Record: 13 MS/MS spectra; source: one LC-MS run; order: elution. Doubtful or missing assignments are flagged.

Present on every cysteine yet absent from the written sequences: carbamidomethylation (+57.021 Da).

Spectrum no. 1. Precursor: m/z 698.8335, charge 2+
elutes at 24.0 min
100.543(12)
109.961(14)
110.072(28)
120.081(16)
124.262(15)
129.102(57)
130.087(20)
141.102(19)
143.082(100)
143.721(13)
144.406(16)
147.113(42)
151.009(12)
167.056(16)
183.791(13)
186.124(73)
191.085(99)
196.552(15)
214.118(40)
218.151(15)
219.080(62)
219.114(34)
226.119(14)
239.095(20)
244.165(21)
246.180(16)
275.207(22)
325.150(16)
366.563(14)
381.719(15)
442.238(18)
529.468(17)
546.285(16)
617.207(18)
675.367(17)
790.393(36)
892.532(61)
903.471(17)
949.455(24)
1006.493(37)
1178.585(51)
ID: SMSSTLDDGEVKK - 99%
PTMs: none
Order taken from the database: S1-M2, S4-T5, D8-V11
Peak annotations:
y1	147.113
y2	275.207
y6	675.367
y7	790.393
y8	903.471
y10 2+	546.285
y11	1178.585
b2	219.080
y1-H2O	129.102
y1-NH3	130.087
a2	191.085

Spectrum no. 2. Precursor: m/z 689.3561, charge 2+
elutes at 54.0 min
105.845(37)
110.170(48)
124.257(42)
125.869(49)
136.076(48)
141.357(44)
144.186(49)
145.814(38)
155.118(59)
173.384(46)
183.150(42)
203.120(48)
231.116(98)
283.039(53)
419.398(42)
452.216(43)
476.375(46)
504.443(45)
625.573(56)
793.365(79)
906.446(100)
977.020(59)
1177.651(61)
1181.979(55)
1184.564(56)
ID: VMLQINTSGEASK - 90%
PTMs: none
Order taken from the database: V1-M2, L3-Q4, N6-K13
Peak annotations:
y8	793.365
y9	906.446
b2	231.116
a2	203.120

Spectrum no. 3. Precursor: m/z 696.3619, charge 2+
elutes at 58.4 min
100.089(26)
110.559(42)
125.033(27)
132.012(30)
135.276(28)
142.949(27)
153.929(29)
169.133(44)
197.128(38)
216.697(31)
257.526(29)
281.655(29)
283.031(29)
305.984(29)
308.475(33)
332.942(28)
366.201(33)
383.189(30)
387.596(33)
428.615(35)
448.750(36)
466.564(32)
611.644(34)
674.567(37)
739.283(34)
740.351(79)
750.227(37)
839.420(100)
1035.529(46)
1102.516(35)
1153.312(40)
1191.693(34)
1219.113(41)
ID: ADLGPVVTSQYGGK - 60%; or anything else - 40%
Peak annotations:
y7	740.351
y8	839.420
y10	1035.529

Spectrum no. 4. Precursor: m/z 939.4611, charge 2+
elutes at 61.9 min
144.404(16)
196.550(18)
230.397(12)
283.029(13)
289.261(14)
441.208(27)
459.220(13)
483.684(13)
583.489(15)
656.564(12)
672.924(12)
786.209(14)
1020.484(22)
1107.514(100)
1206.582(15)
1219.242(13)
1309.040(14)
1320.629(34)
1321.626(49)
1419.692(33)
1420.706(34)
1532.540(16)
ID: GSGGSIVNVSSQASQCALR - 90%
PTMs: only the fixed ones
Order taken from the database: G1-I6, S11-R19
Peak annotations:
y9	1020.484
y10	1107.514
y11	1206.582
y12	1320.629
y13	1419.692
b6	459.220
b6-H2O	441.208
y12 13C	1321.626
y13 13C	1420.706

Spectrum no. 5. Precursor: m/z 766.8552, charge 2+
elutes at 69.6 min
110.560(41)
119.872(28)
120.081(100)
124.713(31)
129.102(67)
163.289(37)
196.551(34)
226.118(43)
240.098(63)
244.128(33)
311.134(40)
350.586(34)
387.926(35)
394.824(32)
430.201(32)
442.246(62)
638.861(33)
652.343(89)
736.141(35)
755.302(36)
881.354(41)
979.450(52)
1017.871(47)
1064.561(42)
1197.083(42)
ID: KDTCNFDKEFTK - 60%; or anything else - 40%
Peak annotations:
b2	244.128
b7	881.354
y1-H2O	129.102
b2-H2O	226.118
Imm-F	120.081

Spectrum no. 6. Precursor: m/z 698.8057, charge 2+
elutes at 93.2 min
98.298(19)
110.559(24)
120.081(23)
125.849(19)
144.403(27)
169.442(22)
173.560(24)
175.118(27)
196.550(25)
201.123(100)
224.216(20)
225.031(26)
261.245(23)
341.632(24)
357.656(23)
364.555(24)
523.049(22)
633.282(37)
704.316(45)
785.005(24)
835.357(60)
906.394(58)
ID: DIDFAMAAEEER - 90%
PTMs: none
Order taken from the database: D1-F4, A5-M6
Peak annotations:
y1	175.118
y5	633.282
y6	704.316
y8	906.394
b8	835.357
a2	201.123
Imm-F	120.081

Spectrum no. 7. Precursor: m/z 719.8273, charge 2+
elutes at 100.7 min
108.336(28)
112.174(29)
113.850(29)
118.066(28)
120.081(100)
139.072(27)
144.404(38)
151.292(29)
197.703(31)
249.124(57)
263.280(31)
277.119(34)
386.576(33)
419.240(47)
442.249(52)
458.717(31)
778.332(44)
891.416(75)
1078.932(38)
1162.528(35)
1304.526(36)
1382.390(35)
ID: FEGDVLDEDFPR - 90%
PTMs: none
Order taken from the database: F1-E2, G3-V5, D7-D9, F10-R12
Peak annotations:
y3	419.240
y6	778.332
y7	891.416
y10	1162.528
b2	277.119
a2	249.124
Imm-F	120.081

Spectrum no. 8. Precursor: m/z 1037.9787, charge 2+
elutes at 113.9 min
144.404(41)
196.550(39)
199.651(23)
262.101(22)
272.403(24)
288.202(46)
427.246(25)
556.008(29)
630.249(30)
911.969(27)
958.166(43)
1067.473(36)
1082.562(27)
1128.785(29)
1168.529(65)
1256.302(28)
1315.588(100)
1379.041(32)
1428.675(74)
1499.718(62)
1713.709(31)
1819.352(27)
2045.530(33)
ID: SSTNWALFTYEGNSNDIR - 90%
PTMs: none
Order taken from the database: S1-W5, Y10-D16, I17-R18
Peak annotations:
y2	288.202
y9	1067.473
y10	1168.529
y11	1315.588
y12	1428.675
y13	1499.718
b6-NH3	630.249

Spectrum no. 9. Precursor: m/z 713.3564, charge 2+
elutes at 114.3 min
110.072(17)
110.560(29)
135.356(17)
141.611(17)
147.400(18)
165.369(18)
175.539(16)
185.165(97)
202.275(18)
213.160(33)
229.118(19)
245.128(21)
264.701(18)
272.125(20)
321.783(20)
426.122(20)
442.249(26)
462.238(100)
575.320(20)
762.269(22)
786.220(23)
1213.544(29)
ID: VLDSSWYLPSMK - 90%
PTMs: none
Order taken from the database: V1-L2, D3-Y7, P9-K12
Peak annotations:
y4	462.238
y5	575.320
y10	1213.544
b2	213.160
a2	185.165
internal LD	229.118

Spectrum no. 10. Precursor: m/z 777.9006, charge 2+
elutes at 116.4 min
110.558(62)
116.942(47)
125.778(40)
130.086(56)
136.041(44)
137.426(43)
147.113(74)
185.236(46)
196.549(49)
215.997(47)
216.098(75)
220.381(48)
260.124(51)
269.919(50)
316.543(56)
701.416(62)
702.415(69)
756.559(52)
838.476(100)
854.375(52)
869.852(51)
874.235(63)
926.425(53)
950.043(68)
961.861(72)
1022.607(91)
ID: TNADMALHALADALK - 90%
PTMs: none
Order taken from the database: T1-N2, A3-M5, A6-L7, A9-L14
Peak annotations:
y1	147.113
y7	701.416
y8	838.476
y10	1022.607
b2	216.098
b8	854.375
y1-NH3	130.086

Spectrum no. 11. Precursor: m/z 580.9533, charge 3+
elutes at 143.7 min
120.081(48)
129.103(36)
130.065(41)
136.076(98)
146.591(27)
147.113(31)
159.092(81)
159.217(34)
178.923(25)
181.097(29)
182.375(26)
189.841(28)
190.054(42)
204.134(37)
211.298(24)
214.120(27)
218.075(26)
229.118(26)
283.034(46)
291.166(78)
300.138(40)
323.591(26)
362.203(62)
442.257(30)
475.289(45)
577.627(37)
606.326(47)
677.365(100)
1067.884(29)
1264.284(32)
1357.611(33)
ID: YSNTWPMAIAMLASGK - 90%
PTMs: none
Order taken from the database: Y1-I9
Peak annotations:
y1	147.113
y2	204.134
y3	291.166
y4	362.203
y5	475.289
y6	606.326
y7	677.365
y1-H2O	129.103
internal PMA	300.138
Imm-Y	136.076
Imm-W	159.092

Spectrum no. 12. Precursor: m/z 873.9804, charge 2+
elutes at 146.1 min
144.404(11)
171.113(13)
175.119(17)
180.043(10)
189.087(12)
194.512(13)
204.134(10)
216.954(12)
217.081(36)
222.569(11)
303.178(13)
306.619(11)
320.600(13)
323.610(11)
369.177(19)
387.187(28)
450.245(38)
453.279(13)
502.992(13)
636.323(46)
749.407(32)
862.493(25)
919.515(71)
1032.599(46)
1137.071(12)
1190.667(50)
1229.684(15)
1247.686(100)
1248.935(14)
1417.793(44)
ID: SEIGLGGTLGLLWFQR - 99%
PTMs: none
Order taken from the database: S1-E2, G7-T8
Peak annotations:
y1	175.119
y2	303.178
y3	450.245
y4	636.323
y5	749.407
y6	862.493
y7	919.515
y8	1032.599
y10	1190.667
y11	1247.686
y13	1417.793
b2	217.081
b4	387.187
y11-H2O	1229.684
b4-H2O	369.177
a2	189.087
internal IG	171.113

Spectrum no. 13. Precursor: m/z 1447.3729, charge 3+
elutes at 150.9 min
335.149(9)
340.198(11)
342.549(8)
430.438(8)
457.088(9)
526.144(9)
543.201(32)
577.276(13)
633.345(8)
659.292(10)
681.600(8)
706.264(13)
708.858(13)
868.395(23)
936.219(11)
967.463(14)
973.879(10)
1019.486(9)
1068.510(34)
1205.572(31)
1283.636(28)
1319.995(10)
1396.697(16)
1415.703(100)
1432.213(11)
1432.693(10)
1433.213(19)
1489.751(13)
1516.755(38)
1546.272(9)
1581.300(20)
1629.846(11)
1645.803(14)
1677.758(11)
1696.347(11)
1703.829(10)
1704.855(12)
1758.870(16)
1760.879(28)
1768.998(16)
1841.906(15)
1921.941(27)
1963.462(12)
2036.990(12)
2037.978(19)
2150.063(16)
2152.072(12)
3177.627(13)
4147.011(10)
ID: VQGMGWYLDEANLAQVSTNILDYELTPLHTVYQEICR - 99%
PTMs: only the fixed ones
Order taken from the database: V1-W6, Y7-D9, A11-L13, Q15-I20, P27-L28, Y32-Q33, E34-I35, C36-R37
Peak annotations:
y2	335.149
y4	577.276
y6	868.395
y7	967.463
y8	1068.510
y9	1205.572
y11	1415.703
y12	1516.755
y13	1629.846
y14	1758.870
y15	1921.941
y16	2036.990
y17	2150.063
y23 2+	1396.697
y24 2+	1432.213
y27 2+	1581.300
y28 2+	1645.803
b6	659.292
y16 13C	2037.978

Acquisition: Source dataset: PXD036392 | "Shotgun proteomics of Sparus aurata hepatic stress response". The sample comes from Sparus aurata. The protease here was trypsin. Mass spectrometer used: Q Exactive.